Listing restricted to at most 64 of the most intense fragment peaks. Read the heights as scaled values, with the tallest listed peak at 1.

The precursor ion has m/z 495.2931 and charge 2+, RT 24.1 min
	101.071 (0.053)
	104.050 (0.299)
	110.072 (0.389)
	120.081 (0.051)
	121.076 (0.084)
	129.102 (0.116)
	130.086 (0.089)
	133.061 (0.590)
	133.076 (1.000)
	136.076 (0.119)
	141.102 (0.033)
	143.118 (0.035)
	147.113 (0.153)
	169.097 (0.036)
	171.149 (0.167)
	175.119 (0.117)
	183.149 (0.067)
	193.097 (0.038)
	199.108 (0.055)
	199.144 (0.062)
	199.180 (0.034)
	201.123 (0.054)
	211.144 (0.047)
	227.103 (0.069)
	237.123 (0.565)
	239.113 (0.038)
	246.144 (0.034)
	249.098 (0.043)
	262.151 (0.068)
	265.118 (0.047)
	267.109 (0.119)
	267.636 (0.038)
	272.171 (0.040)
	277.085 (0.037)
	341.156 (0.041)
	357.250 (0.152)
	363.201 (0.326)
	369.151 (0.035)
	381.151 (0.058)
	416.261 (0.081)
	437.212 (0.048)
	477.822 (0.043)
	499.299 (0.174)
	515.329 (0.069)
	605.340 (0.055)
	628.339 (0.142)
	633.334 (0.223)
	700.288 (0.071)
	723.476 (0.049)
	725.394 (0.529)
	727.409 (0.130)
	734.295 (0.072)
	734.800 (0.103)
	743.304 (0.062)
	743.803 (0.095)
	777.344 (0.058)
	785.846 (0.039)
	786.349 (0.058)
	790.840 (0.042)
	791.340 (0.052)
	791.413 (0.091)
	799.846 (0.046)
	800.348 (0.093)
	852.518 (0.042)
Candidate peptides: {"HELGPVPIK": 0.99}
Modified residues: none | Elemental formula: C46H76N12O12 | Calculated mass: 988.5706 Da | Precursor error: +1.1 ppm | Explained intensity: 20% | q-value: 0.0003 | Protein's organism: Mycobacterium tuberculosis | Precursor neutral mass: 988.572 Da | Residues the ladder does not order: L3-G4, P7-I8
Fragment ions:
	101.071 (0.053) [?]
	104.050 (0.299) [?]
	110.072 (0.389) [H immonium]
	120.081 (0.051) [?]
	121.076 (0.084) [?]
	129.102 (0.116) [y1-H2O]
	130.086 (0.089) [y1-NH3]
	133.061 (0.590) [?]
	133.076 (1.000) [?]
	136.076 (0.119) [?]
	141.102 (0.033) [?]
	143.118 (0.035) [?]
	147.113 (0.153) [y1]
	169.097 (0.036) [?]
	171.149 (0.167) [?]
	175.119 (0.117) [?]
	183.149 (0.067) [?]
	193.097 (0.038) [?]
	199.108 (0.055) [?]
	199.144 (0.062) [?]
	199.180 (0.034) [?]
	201.123 (0.054) [?]
	211.144 (0.047) [?]
	227.103 (0.069) [?]
	237.123 (0.565) [?]
	239.113 (0.038) [a2]
	246.144 (0.034) [?]
	249.098 (0.043) [b2-H2O]
	262.151 (0.068) [?]
	265.118 (0.047) [?]
	267.109 (0.119) [b2]
	267.636 (0.038) [b5++]
	272.171 (0.040) [?]
	277.085 (0.037) [?]
	341.156 (0.041) [?]
	357.250 (0.152) [y3]
	363.201 (0.326) [?]
	369.151 (0.035) [?]
	381.151 (0.058) [?]
	416.261 (0.081) [?]
	437.212 (0.048) [b4]
	477.822 (0.043) [?]
	499.299 (0.174) [?]
	515.329 (0.069) [?]
	605.340 (0.055) [a6]
	628.339 (0.142) [?]
	633.334 (0.223) [b6]
	700.288 (0.071) [?]
	723.476 (0.049) [y7]
	725.394 (0.529) [?]
	727.409 (0.130) [?]
	734.295 (0.072) [?]
	734.800 (0.103) [?]
	743.304 (0.062) [?]
	743.803 (0.095) [?]
	777.344 (0.058) [?]
	785.846 (0.039) [?]
	786.349 (0.058) [?]
	790.840 (0.042) [?]
	791.340 (0.052) [?]
	791.413 (0.091) [?]
	799.846 (0.046) [?]
	800.348 (0.093) [?]
	852.518 (0.042) [y8]

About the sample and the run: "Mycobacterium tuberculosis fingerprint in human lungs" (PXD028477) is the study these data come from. Species in the dataset: Homo sapiens and Mycobacterium tuberculosis H37Rv. Recorded for this sample: material: exhaled breath condensate; extract: total protein, trypsin digest. Enzymatic digestion was performed using trypsin. Acquisition instrument: Q Exactive HF-X.